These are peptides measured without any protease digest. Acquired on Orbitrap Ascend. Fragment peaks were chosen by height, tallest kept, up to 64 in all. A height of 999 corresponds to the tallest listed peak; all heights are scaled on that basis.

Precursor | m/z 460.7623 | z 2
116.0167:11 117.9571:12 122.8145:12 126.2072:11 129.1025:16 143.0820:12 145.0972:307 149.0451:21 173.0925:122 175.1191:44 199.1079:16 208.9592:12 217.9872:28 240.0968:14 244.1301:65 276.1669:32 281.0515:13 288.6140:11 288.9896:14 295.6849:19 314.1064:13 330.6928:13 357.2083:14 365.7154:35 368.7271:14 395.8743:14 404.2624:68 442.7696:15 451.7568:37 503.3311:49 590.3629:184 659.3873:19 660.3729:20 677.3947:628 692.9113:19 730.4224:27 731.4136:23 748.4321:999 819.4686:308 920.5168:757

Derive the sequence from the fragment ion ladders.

The 2+ precursor ion, m/z 460.7623, has neutral mass 919.510 Da.

y series, read from the C-terminus, beginning at water plus a proton (19.018):
y1 175.1191: +156.1013 = R
y2 276.1669: +101.0478 = T
y3 404.2624: +128.0955 = K
y4 503.3311: +99.0687 = V
y5 590.3629: +87.0318 = S
y6 677.3947: +87.0318 = S
y7 748.4321: +71.0374 = A
y8 819.4686: +71.0365 = A
End of the y ladder to MH+: 101.05 = T

b ladder, starting at 1.007 for a proton, read from the N-terminus:
b2 173.0925: +172.0852 = a gap that fits A + T (order open)
b3 244.1301: +71.0376 = A

The peptide that matches is TAASSVKTR, with a calculated mass of 919.509 Da.

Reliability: 99%
Peak identities: 175.12 y1 | 276.17 y2 | 404.26 y3 | 503.33 y4 | 590.36 y5 | 295.68 y5++ | 677.39 y6 | 748.43 y7 | 819.47 y8 | 173.09 b2 | 244.13 b3 | 659.39 y6-H2O | 660.37 y6-NH3 | 730.42 y7-H2O | 365.72 y7-H2O++ | 145.10 a2 | 451.76 p-H2O++ | 920.52 p | 143.08 internal AA